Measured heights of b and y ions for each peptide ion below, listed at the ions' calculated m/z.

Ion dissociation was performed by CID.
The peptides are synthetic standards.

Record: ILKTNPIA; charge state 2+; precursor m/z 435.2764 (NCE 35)
227.175	10	b2+
300.192	3	y3+
322.192	5	y6++
334.211	34	b6++
390.753	100	b7++
515.282	2	y5+
570.361	5	b5+
643.377	29	y6+
667.414	5	b6+
756.461	3	y7+

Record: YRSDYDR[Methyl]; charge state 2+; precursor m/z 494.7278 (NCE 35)
189.135	59	y1+
304.162	6	y2+
320.172	10	b2+
343.151	2	b5++
400.664	3	b6++
407.204	9	b3+
413.196	4	y6++
467.225	86	y3+
522.231	63	b4+
582.252	9	y4+
669.284	41	y5+
685.294	5	b5+
800.321	100	b6+

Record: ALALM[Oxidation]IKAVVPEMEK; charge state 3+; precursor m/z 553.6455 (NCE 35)
185.128	4	b2+
256.166	1	b3+
317.149	5	y5++
366.683	3	y6++
379.236	2	b7++
414.754	2	b8++
416.218	2	y7++
451.736	1	y8++
464.288	7	b9++
513.823	16	b10++
516.285	4	b5+
536.238	2	y4+
629.369	3	b6+
633.291	23	y5+
645.843	4	y11++
702.385	11	y12++
732.360	8	y6+
737.904	100	y13++
757.464	2	b7+
794.446	2	y14++
828.501	5	b8+
902.465	2	y8+
927.570	6	b9+
1026.638	2	b10+

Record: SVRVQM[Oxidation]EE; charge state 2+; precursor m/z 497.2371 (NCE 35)
148.060	6	y1+
187.108	7	b2+
277.103	14	y2+
343.209	33	b3+
359.189	6	b6++
424.138	100	y3+
442.277	17	b4+
453.721	1	y7++
552.197	7	y4+
570.336	45	b5+
651.265	24	y5+
717.371	41	b6+
807.367	27	y6+
846.414	37	b7+

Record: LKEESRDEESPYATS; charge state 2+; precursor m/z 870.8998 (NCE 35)
429.719	1	b7++
500.271	1	b4+
538.251	15	y5+
621.268	2	y11++
625.283	11	y6+
650.804	1	b11++
732.336	27	b12++
743.405	4	b6+
750.310	7	y13++
754.325	15	y7+
767.855	100	b13++
814.358	4	y14++
818.378	83	b14++
858.432	9	b7+
987.474	7	b8+
1116.517	32	b9+
1154.496	2	y10+
1203.549	32	b10+
1241.528	2	y11+
1370.571	5	y12+
1463.665	3	b12+
1499.613	13	y13+
1534.702	2	b13+

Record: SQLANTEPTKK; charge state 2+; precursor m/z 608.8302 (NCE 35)
216.098	74	b2+
275.208	3	y2+
301.679	1	y5++
329.182	40	b3+
352.203	1	y6++
376.255	3	y3+
400.219	19	b4+
409.224	5	y7++
444.743	13	y8++
473.308	93	y4+
501.285	90	y9++
514.262	11	b5+
535.777	13	b10++
565.314	7	y10++
602.351	10	y5+
615.310	2	b6+
703.398	37	y6+
744.352	20	b7+
817.441	73	y7+
888.479	100	y8+
942.453	3	b9+
1001.563	100	y9+
1070.548	13	b10+

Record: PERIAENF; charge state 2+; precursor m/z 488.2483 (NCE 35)
166.086	19	y1+
227.103	8	b2+
280.129	21	y2+
284.166	4	b5++
348.687	18	b6++
375.201	2	y6++
383.204	26	b3+
405.709	100	b7++
409.172	6	y3+
480.209	15	y4+
496.288	9	b4+
567.325	32	b5+
593.293	5	y5+
696.367	62	b6+
749.394	11	y6+
810.410	35	b7+
878.437	5	y7+

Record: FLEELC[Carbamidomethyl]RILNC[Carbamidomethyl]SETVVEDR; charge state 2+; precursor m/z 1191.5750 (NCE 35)
390.202	2	b3+
419.188	5	y3+
518.257	12	y4+
519.245	4	b4+
587.818	2	b9++
604.764	3	y10++
617.325	6	y5+
632.329	2	b5+
644.840	2	b10++
661.306	2	y11++
717.848	1	y12++
718.373	40	y6+
724.855	2	b11++
768.371	3	b12++
792.360	3	b6+
795.899	4	y13++
832.892	3	b13++
847.416	7	y7+
875.914	3	y14++
883.416	8	b14++
932.456	66	y15++
934.448	22	y8+
948.461	23	b7+
982.484	3	b16++
996.977	100	y16++
1047.006	5	b17++
1061.545	28	b8+
1094.478	25	y9+
1118.041	5	y18++
1174.629	70	b9+
1208.521	32	y10+
1288.672	24	b10+
1321.605	30	y11+
1434.689	34	y12+
1448.703	11	b11+
1535.734	11	b12+
1590.790	1	y13+
1664.777	35	b13+
1765.825	6	b14+
1864.893	12	b15+
1963.962	14	b16+

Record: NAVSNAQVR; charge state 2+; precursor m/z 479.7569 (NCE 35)
175.119	6	y1+
186.087	15	b2+
274.187	6	y2+
285.156	50	b3+
372.188	5	b4+
387.217	8	y7++
402.246	8	y3+
422.735	4	y8++
473.283	7	y4+
557.268	2	b6+
587.326	9	y5+
674.358	100	y6+
685.326	2	b7+
773.426	42	y7+
784.395	4	b8+